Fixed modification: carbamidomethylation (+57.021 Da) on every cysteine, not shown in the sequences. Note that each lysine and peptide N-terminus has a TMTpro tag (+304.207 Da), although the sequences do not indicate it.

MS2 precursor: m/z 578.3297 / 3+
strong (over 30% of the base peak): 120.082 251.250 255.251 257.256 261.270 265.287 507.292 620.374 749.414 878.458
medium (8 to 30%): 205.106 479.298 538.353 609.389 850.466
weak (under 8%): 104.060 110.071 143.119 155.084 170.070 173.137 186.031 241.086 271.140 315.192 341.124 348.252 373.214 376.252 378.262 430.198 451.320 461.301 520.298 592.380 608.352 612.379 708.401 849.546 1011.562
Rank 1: AMIEEFVASK
Reliability: 0.99
Runners-up: none
Molecular formula: C66[13C]14H131N13[15N]4O22S
Monoisotopic mass: 1731.9726 Da
Precursor error: -3.1 ppm
Explained intensity: 40%
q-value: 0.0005
Protein match: DNA-binding protein SMUBP-2 (Ighmbp2, G3IEZ7)
Residues: 725-734
Species: Cricetulus griseus
Interpreted peaks:
  451.320 y1
  538.353 y2
  609.389 y3
  376.252 b1
  507.292 b2
  620.374 b3
  749.414 b4
  878.458 b5
  348.252 a1
  479.298 a2
  592.380 a3
  850.466 a5
  120.082 imm F

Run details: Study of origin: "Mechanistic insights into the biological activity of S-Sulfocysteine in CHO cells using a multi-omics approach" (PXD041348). The sample was taken from Cricetulus griseus. Sample details: run type: fraction series; strain: CHO-K1 GS; material: cells; extract: tryptic peptides, high pH reversed-phase fraction; fraction: fraction 3. The enzyme used for digestion was trypsin. The spectra were recorded on timsTOF Pro.